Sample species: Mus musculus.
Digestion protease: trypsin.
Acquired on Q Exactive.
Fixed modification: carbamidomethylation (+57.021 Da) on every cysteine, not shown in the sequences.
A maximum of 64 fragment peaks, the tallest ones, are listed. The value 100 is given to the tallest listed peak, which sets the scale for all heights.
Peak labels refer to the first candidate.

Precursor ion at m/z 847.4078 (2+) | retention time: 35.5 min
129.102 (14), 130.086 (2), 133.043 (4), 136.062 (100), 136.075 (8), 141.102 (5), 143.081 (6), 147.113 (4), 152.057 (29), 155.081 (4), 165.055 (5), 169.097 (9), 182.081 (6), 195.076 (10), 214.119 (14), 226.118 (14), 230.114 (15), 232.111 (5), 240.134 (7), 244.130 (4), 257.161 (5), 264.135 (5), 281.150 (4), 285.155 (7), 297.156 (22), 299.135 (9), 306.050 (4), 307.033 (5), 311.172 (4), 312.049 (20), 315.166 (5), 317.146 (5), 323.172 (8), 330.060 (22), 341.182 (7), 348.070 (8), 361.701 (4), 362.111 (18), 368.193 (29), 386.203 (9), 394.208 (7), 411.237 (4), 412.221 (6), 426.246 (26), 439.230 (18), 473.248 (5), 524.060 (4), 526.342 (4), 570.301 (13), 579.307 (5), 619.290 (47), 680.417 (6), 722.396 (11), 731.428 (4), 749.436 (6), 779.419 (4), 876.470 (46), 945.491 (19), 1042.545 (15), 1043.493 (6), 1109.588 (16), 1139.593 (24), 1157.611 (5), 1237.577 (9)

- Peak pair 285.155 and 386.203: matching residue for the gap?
  It works out to 101.048, which fits threonine (T) (residue mass 101.048).

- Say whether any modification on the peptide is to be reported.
  Yes. Reportable: phosphorylation on S9.

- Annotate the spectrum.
  143.08 b2, 214.12 b3, 226.12 internal GPA, 244.13 internal AAT, 257.16 a4, 285.16 b4, 297.16 internal PAQ, 315.17 internal AAAT, 323.17 internal PGPA, 341.18 internal ATAP, 362.11 internal PPS(+79.97), 368.19 b5-H2O, 386.20 b5, 394.21 internal PAQP, 426.25 y4, 439.23 b6-H2O, 473.25 y10-H3PO4++, 570.30 y12-H3PO4++, 619.29 y12++, 722.40 y7, 779.42 y8, 876.47 y9, 945.49 y10-H3PO4, 1139.59 y12-H3PO4, 1237.58 y12

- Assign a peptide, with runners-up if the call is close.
  AAAATAPPS(+79.97)PGPAQPGPR
Conf.: 99%

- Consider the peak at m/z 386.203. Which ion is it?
  The m/z 386.203 peak is b5, meaning the first 5 residues (AAAAT), charge 1+.

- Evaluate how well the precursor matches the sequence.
  Error in ppm: +1.5 (calculated m/z 847.4065).

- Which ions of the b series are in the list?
  b2, b3, b4 and b5.

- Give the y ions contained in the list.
  y4, y7, y8, y9 and y12.